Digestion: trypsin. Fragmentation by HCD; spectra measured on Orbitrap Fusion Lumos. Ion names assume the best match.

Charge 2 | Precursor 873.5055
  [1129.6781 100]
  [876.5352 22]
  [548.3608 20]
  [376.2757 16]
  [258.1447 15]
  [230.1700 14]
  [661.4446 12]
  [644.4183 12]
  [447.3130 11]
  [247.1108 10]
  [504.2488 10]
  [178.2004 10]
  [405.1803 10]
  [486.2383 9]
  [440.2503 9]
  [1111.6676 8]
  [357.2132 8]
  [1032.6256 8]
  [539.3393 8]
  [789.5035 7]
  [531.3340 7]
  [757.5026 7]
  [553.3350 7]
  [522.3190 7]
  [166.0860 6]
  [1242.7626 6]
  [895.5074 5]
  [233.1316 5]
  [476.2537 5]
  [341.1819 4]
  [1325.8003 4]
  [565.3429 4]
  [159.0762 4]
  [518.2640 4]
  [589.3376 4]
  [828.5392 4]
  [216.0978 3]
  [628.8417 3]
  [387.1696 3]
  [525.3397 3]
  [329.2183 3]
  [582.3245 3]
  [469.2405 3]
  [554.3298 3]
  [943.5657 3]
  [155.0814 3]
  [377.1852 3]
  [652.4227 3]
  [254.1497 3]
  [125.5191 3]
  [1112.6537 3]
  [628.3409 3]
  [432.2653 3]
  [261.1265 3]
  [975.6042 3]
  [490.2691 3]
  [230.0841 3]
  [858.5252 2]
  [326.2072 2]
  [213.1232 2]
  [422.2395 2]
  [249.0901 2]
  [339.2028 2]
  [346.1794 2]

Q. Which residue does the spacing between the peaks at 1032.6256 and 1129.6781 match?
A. Difference 97.0525, in line with proline (P) (residue mass 97.0528).

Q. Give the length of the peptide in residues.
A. The peptide has 15 residues.

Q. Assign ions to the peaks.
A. 1129.68 (y9); 876.54 (y6); 548.36 (y3); 376.28 (y1); 258.14 (b3); 230.17 (intact tag); 661.44 (y4); 644.42 (y4-17); 447.31 (y2); 247.11 (int. VM(ox)); 504.25 (b5); 486.24 (b5-18); 440.25 (b5-64); 1111.67 (y9-18); 357.21 (b4); 1032.63 (y8); 789.50 (y5); 531.33 (y3-17); 553.34 (b6-64); 1242.76 (y10); 233.13 (int. M(ox)I-28); 476.25 (a5); 341.18 (int. PGVS); 1325.80 (y11-64); 565.34 (y9(2+)); 159.08 (b2); 216.10 (int. SQ); 329.22 (a4); 582.32 (int. PGVSQL); 469.24 (int. PGVSQ); 155.08 (int. PG); 254.15 (int. PGV); 1112.65 (y9-17); 261.13 (int. M(ox)I); 975.60 (y7); 858.53 (y6-18); 339.20 (b4-18); 346.18 (int. VVM(ox))

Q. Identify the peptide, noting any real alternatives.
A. TGVVM(ox)IPGVSQLTAK(tmt)
Match confidence: 99%

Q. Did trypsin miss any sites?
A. None.

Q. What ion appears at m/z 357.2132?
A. mz=357.2132; ion=b4; description=the first 4 residues (TGVV), charge 1+

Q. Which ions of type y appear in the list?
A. y1, y2, y3, y4, y5, y6, y7, y8, y9 and y10.